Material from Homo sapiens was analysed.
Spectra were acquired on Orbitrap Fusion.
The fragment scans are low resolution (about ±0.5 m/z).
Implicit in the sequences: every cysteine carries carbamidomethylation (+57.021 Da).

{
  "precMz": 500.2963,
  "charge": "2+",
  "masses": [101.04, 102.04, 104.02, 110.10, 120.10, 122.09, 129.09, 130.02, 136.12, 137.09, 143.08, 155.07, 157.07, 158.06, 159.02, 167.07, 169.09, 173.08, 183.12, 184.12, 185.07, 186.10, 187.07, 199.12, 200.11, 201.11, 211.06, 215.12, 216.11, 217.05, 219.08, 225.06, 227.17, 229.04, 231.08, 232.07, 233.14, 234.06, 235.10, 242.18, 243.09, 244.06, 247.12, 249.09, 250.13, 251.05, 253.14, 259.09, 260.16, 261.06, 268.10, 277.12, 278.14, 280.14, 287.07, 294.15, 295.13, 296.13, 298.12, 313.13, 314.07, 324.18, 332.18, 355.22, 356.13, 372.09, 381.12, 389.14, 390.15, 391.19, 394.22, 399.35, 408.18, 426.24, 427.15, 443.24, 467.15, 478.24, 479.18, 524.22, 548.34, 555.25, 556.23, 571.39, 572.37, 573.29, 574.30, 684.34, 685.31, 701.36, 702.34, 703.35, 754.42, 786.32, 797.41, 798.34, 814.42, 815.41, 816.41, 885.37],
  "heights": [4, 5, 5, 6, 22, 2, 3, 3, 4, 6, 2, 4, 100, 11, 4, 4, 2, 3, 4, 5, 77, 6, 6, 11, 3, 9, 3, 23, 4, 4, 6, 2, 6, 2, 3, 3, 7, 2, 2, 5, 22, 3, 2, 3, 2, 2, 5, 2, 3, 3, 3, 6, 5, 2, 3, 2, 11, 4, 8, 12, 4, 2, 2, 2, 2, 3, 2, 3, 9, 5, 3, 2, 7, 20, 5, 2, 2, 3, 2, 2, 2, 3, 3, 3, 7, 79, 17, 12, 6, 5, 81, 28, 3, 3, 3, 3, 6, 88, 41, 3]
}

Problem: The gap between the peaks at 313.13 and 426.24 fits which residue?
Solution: Peak-to-peak difference 113.11; matches leucine or isoleucine (L/I), residue mass 113.08.

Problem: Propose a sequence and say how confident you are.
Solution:
- ALLEFLQR[+10.0083], probability 0.99

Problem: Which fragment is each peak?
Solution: 313.13 -> y2, 426.24 -> y3, 573.29 -> y4, 702.34 -> y5, 815.41 -> y6, 298.12 -> b3, 574.30 -> b5, 295.13 -> y2-H2O, 684.34 -> y5-H2O, 280.14 -> b3-H2O, 157.07 -> a2, 185.07 -> y1 or b2, 120.10 -> immonium F, 703.35 -> y5 M+1, 816.41 -> y6 M+1

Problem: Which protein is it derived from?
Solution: Rho GTPase-activating protein 18 (ARHGAP18, Q8N392), residues 456 to 463.

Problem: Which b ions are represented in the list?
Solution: b3 and b5.

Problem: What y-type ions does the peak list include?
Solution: y2, y3, y4, y5 and y6.